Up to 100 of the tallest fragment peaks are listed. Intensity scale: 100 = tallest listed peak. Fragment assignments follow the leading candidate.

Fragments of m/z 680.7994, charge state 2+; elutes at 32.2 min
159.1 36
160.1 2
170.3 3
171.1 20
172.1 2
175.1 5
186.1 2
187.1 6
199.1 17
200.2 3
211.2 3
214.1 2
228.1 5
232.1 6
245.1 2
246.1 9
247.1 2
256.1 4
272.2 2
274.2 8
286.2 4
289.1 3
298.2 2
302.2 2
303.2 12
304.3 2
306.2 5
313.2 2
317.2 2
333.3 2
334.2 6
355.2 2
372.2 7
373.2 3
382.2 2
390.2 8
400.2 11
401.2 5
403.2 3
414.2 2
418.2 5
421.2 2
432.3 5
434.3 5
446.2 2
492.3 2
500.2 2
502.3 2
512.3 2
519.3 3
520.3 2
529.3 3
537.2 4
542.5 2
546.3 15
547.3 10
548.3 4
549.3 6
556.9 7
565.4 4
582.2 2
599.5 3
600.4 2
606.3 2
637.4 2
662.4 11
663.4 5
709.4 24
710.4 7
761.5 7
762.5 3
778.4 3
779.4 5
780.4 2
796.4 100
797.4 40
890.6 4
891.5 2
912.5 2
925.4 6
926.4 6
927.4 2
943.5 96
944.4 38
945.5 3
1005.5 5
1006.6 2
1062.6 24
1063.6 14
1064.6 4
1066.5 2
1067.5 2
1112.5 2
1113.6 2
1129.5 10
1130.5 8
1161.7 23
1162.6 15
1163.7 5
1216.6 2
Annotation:
796.4,y6
943.5,y7
797.4,y6 iso1
944.4,y7 iso1
159.1,Imm-W
709.4,y5
546.3,y4
303.2,y2
400.2,b4-H2O
1129.5,y8
1130.5,y8 iso1
390.2,a4
710.4,y5 iso1
926.4,y7-NH3
232.1,b3
925.4,y7-H2O
175.1,y1
432.3,y3
779.4,y6-NH3
418.2,b4
537.2,a5
286.2,y2-NH3
529.3,y4-NH3
778.4,y6-H2O
637.4,y10++
1216.6,y9
927.4,y7-NH3 iso1
355.2,y5++
780.4,y6-NH3 iso1
Possible sequences:
1) SGSWFSYNEQR - almost certain, 99%
Mods: none
Calculated mass: 1359.5844 Da
Mass error: -0.1 ppm
Bonds covered: 10 of 10
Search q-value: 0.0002
Order not fixed by the main ion series: none

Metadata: Sample details: organism: enrichment culture (Acetobacterium wieringae and Comamonas sp.); material: cells; medium: H2/bicarbonate minimal medium; treatment: no isoprene; time: 10 days. Digestion enzyme: trypsin. Spectra from Orbitrap Fusion Lumos, fragmentation method HCD. Fragment tolerance: 0.5 m/z.